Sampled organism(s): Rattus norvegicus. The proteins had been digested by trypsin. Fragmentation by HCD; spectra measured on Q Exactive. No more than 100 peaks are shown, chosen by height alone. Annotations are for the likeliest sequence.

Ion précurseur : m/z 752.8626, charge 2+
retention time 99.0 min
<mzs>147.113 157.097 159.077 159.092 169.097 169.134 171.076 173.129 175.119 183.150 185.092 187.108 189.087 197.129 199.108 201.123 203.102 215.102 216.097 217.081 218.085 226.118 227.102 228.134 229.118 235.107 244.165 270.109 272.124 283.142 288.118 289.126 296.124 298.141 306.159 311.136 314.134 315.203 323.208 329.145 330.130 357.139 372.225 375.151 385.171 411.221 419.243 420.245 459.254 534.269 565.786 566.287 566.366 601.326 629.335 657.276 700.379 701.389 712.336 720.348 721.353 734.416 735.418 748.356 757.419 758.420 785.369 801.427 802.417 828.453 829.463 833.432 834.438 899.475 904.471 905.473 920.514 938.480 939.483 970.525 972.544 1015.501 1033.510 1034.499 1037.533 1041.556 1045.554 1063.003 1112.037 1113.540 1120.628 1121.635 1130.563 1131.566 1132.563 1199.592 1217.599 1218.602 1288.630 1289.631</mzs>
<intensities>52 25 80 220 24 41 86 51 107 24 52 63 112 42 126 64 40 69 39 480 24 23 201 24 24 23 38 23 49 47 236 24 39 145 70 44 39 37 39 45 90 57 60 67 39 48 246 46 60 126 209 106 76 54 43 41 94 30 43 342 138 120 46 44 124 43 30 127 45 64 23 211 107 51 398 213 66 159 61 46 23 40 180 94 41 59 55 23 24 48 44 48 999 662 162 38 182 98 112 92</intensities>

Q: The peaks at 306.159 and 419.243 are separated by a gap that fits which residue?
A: With a residue mass of 113.084, leucine or isoleucine (L/I) matches the gap of 113.084.

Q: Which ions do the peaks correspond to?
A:
- y1, 175.119
- y2, 306.159
- y3, 419.243
- y4, 534.269
- y5, 720.348
- y6, 833.432
- y7, 904.471
- y8, 1033.510
- y9, 1130.563
- y9²⁺, 565.786
- y10, 1217.599
- y11, 1288.630
- b2, 217.081
- b3, 288.118
- b4, 375.151
- b8, 785.369
- y8-H2O, 1015.501
- y9-NH3, 1113.540
- y10-H2O, 1199.592
- b3-H2O, 270.109
- b4-H2O, 357.139
- a2, 189.087
- internal SP-CO, 157.097
- internal AS, 159.077
- internal SP, 185.092
- internal PE-CO, 199.108
- internal DI-CO, 201.123
- internal PE, 227.102
- internal DI, 229.118
- internal SPE-H2O, 296.124
- internal PEA, 298.141
- internal SPE, 314.134
- internal ASPE, 385.171
- internal PEAL, 411.221
- immonium W, 159.092
- b2+i, 218.085
- y3+i, 420.245
- y9²⁺+i, 566.287
- y5+i, 721.353
- y6+i, 834.438
- y7+i, 905.473
- y9+i, 1131.566
- y9+2i, 1132.563
- y10+i, 1218.602
- y11+i, 1289.631

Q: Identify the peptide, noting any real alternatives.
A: TDASPEALWDIMR
Certainty: 99%

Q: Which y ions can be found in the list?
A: y1, y2, y3, y4, y5, y6, y7, y8, y9, y10 and y11.